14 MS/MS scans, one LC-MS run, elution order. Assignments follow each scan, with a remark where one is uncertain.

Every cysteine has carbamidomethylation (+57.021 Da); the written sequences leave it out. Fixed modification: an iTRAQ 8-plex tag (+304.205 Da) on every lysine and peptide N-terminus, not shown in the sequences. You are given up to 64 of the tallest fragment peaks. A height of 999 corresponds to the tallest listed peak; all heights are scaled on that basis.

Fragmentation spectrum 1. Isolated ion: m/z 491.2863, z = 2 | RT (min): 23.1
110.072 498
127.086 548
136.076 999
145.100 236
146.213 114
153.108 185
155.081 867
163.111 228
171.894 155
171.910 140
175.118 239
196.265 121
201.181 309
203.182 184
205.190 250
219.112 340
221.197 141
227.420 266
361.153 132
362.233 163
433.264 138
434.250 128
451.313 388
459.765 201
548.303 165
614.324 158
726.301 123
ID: none found

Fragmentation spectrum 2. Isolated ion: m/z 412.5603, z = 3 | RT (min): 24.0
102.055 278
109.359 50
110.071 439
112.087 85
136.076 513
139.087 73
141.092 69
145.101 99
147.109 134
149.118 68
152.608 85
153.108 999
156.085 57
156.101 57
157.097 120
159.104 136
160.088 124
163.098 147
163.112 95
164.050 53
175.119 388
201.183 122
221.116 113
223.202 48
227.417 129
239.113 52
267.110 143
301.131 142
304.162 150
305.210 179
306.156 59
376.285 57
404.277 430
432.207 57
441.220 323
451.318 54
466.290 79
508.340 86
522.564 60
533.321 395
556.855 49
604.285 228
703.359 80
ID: VEVYHER
Estimated confidence: 90%
Assignments: {"immonium E": 102.055, "immonium H": 110.071, "immonium R-NH3": 112.087, "immonium Y": 136.076, "y1": 175.119, "y3++": 221.116, "int. HE-CO": 239.113, "int. HE": 267.110, "int. YH": 301.131, "y2": 304.162, "a1": 376.285, "b1": 404.277, "y3": 441.220, "b2": 533.321, "y4": 604.285, "y5": 703.359}

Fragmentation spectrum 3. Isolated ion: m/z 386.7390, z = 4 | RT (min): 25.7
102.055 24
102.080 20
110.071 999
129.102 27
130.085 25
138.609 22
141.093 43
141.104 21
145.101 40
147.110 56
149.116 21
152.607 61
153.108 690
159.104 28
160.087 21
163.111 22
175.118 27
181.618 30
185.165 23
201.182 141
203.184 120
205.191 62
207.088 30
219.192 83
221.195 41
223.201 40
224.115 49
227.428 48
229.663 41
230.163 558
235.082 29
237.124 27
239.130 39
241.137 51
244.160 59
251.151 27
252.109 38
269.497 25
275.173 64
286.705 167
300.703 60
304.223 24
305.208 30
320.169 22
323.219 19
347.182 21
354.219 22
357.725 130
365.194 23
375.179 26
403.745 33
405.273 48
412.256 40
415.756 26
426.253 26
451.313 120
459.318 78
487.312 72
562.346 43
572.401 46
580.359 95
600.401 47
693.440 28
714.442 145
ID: unknown

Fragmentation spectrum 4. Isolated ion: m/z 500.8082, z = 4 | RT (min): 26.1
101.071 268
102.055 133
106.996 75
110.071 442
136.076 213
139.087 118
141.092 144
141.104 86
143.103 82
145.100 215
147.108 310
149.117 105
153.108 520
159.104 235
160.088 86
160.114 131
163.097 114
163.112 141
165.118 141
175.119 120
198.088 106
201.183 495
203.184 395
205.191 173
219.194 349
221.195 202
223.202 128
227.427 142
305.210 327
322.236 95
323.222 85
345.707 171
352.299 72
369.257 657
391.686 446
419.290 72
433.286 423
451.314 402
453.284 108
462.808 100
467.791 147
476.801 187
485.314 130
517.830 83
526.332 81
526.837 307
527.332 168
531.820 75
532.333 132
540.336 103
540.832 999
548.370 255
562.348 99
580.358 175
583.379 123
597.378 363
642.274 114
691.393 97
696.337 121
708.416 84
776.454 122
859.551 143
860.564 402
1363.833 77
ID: KQSQLVQEK
Estimated confidence: 98%
Assignments: {"immonium Q": 101.071, "immonium E": 102.055, "tag ion": 305.210, "y3-H2O++": 345.707, "b1++": 369.257, "b2++": 433.286, "y1": 451.314, "b3-H2O++": 467.791, "b3++": 476.801, "b4-H2O++": 531.820, "b4++": 540.832, "y2-H2O": 562.348, "y2": 580.358, "b5++": 597.378, "y3-NH3": 691.393, "y3": 708.416}

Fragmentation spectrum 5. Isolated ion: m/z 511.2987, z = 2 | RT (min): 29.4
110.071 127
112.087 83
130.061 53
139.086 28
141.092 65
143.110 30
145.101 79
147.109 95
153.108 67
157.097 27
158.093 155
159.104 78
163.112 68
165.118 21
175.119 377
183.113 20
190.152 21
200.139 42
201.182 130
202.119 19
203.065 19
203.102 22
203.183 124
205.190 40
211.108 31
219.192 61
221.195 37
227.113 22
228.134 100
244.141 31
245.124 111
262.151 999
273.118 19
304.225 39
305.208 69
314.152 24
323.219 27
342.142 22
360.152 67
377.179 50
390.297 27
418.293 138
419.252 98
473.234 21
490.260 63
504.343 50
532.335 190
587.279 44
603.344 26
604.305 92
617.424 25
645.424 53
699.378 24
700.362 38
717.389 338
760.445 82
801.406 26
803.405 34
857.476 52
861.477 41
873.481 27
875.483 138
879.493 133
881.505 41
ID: none found

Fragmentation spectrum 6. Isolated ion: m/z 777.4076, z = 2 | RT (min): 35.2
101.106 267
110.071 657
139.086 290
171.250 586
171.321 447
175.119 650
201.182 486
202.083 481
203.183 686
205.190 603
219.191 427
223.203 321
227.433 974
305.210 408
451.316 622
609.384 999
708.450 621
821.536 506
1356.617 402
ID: unassigned

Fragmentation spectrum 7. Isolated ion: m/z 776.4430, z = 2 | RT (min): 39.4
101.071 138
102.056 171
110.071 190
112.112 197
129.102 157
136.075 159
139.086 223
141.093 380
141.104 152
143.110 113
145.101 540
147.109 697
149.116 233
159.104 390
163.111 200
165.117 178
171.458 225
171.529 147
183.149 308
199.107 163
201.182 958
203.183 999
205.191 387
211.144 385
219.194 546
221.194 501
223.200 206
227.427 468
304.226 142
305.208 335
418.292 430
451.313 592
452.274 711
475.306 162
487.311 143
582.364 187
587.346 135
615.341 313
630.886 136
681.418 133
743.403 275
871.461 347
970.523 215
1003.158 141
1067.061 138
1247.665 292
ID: FYQQVMK
Estimated confidence: 80%
Not ruled out: none of these (20%)
Assignments: {"immonium Q": 101.071, "immonium Y": 136.075, "y1": 451.313, "b1": 452.274, "y2": 582.364, "a2": 587.346, "b2": 615.341, "y3": 681.418, "b3": 743.403, "b4": 871.461, "b5": 970.523}

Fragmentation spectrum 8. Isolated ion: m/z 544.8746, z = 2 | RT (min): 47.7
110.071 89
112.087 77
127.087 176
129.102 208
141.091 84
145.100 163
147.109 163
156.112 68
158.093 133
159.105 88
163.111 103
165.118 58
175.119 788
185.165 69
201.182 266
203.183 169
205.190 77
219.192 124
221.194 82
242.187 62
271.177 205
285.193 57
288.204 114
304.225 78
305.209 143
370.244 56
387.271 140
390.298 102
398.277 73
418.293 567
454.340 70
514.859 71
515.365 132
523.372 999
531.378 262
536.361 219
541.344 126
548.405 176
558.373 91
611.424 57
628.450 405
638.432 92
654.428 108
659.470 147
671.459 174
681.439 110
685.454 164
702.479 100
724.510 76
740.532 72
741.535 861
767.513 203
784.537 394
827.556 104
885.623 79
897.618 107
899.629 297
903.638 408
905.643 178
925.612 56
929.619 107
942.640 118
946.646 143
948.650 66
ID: none found

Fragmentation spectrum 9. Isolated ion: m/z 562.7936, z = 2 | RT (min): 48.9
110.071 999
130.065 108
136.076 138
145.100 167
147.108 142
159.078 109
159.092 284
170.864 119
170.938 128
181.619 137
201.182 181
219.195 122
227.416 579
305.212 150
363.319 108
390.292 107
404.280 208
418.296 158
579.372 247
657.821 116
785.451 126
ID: unknown

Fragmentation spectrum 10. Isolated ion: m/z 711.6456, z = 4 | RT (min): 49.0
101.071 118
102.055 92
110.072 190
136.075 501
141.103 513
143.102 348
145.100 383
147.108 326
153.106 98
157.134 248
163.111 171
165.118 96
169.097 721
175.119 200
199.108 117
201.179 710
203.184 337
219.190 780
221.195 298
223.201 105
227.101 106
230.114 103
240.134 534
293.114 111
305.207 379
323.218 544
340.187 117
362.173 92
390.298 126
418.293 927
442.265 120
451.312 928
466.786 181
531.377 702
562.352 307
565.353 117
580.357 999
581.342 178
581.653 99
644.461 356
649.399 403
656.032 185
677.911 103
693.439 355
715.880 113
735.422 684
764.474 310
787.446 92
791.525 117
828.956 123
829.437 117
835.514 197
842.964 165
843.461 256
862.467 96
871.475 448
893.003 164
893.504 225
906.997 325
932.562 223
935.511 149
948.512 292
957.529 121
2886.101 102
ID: no reliable match

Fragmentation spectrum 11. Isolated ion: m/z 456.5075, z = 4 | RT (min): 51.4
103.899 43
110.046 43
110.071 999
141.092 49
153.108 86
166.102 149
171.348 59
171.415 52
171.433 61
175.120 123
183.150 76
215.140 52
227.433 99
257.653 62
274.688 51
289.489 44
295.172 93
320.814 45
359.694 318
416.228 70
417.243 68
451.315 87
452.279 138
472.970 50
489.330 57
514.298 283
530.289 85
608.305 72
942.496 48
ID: FHELLDHLPLER
Estimated confidence: 95%
Assignments: {"immonium H": 110.071, "y1": 175.120, "y4++": 257.653, "b2++": 295.172, "b3++": 359.694, "y3": 417.243, "b1": 452.279, "y4": 514.298, "b6++": 530.289}

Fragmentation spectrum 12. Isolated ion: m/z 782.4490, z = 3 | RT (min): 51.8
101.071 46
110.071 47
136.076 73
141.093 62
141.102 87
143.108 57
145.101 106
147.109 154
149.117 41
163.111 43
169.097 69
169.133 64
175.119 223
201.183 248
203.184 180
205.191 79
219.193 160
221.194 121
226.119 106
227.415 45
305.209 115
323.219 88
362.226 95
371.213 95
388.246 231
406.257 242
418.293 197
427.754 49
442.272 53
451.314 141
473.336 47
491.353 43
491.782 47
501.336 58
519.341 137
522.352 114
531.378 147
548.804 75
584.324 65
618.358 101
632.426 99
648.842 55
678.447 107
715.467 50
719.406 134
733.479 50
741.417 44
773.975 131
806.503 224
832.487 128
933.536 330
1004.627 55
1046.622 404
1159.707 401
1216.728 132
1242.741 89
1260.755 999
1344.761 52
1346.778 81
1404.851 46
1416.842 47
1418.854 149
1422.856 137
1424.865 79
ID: ILFQPQTNVYDSLAK
Estimated confidence: 70%
Not ruled out: none of these (30%)
Assignments: {"immonium Q": 101.071, "immonium Y": 136.076, "tag ion": 305.209, "b1": 418.293, "y1": 451.314, "y2": 522.352, "b2": 531.378, "b3": 678.447, "b4": 806.503}
Looks chimeric with: TILTLTGVSSLR, charge 2, m/z 782.98; its peaks: y1 175.119, b2 519.341, y6 618.358, b3 632.426, y8 832.487, y9 933.536, b7 1004.627

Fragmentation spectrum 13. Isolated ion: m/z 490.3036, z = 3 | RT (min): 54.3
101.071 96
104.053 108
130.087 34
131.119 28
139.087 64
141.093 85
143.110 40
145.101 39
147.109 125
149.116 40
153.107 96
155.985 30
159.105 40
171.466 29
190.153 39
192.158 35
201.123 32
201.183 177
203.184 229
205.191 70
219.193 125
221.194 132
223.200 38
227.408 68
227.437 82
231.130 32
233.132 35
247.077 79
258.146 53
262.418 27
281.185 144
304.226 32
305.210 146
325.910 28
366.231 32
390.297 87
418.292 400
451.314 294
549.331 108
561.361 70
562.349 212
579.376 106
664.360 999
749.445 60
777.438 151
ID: LMDLLQK
Estimated confidence: 90%
Assignments: {"immonium Q": 101.071, "immonium M": 104.053, "tag ion": 305.210, "a1": 390.297, "b1": 418.292, "y1": 451.314, "b2": 549.331, "y2-H2O": 561.361, "y2-NH3": 562.349, "y2": 579.376, "b3": 664.360, "a4": 749.445, "b4": 777.438}

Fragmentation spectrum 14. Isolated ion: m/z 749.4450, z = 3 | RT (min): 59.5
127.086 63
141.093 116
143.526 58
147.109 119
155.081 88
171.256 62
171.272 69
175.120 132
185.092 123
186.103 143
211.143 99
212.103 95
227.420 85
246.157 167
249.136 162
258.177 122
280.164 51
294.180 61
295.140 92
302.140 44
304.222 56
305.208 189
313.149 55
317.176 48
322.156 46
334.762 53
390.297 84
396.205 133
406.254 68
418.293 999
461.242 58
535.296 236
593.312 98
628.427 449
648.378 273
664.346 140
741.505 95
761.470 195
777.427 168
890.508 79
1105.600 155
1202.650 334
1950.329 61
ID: IPLITTTPGGTLLAFAEAR
Estimated confidence: 90%
Assignments: {"int. PG-CO": 127.086, "int. PG": 155.081, "y1": 175.120, "int. PL": 211.143, "int. PGG": 212.103, "y2": 246.157, "int. TPGG": 313.149, "a1": 390.297, "b1": 418.293, "y5": 593.312, "b3": 628.427, "y6": 664.346, "b4": 741.505, "y7": 777.427, "y8": 890.508, "y11": 1105.600, "y12": 1202.650}

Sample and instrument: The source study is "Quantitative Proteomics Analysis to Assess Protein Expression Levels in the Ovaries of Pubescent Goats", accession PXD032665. The material is from Capra hircus. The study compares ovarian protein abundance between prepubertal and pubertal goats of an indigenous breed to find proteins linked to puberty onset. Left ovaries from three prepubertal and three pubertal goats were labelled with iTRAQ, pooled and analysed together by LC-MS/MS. Sample conditions: strain: Anhui white goat; material: ovary; itraq mix: prepubertal and pubertal ovaries. The protein sample was treated with trypsin for digestion. Spectra were acquired on Q Exactive HF.